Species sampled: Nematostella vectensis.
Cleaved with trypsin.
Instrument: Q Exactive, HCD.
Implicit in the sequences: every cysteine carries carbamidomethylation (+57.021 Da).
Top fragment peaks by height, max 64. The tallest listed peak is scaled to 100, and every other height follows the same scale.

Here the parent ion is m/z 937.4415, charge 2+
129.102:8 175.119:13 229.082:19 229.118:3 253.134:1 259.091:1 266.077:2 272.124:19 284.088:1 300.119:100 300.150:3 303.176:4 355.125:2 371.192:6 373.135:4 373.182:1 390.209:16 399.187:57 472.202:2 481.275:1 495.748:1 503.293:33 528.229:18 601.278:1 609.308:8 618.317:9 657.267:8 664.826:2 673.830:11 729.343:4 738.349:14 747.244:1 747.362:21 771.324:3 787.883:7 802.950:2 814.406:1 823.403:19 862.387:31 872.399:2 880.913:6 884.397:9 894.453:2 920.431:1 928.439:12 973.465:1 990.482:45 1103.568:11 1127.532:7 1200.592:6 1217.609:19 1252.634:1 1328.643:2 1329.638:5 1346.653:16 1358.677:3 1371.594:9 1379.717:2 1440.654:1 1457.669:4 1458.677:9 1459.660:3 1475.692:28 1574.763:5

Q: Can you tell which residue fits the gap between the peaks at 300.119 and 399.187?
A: Observed difference: 99.068. Matching residue: valine (V). Residue mass: 99.068.

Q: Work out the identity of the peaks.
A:
ion	m/z
y1	175.12
y2	303.18
y3	390.21
y4	503.29
y5	618.32
y6	747.36
y7	862.39
y8	990.48
y8++	495.75
y9	1103.57
y10	1217.61
y10++	609.31
y11	1346.65
y11++	673.83
y12	1475.69
y12++	738.35
y13	1574.76
y13++	787.88
y14++	823.40
y15++	880.91
b2	229.08
b3	300.12
b4	399.19
b5	528.23
b6	657.27
b8	884.40
b10	1127.53
b12	1371.59
y3-NH3	373.18
y6-H2O	729.34
y8-NH3	973.47
y10-NH3	1200.59
y11-H2O	1328.64
y11-NH3	1329.64
y11-H2O++	664.83
y12-H2O	1457.67
y12-NH3	1458.68
y14-H2O++	814.41
y15-NH3++	872.40
a3	272.12
a4	371.19
precursor-H2O++	928.44
internal VE	229.12
internal EE	259.09
internal EEN-H2O	355.13
internal EEN	373.14
internal VEEN	472.20

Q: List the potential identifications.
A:
* (ac)-ADAVEENIKDEDISQR	99%

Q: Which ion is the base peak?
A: m/z 300.119: b3, the first 3 residues (ADA), charge 1+.

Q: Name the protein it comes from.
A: ubiquitinyl hydrolase 1 (NEMVEDRAFT_v1g90769, A7RRA0), residues 2 to 17.

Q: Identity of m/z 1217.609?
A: That's y10 at m/z 1217.609, in other words the last 10 residues (NIKDEDISQR), charge 1+.

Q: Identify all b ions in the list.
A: b2, b3, b4, b5, b6, b8, b10 and b12.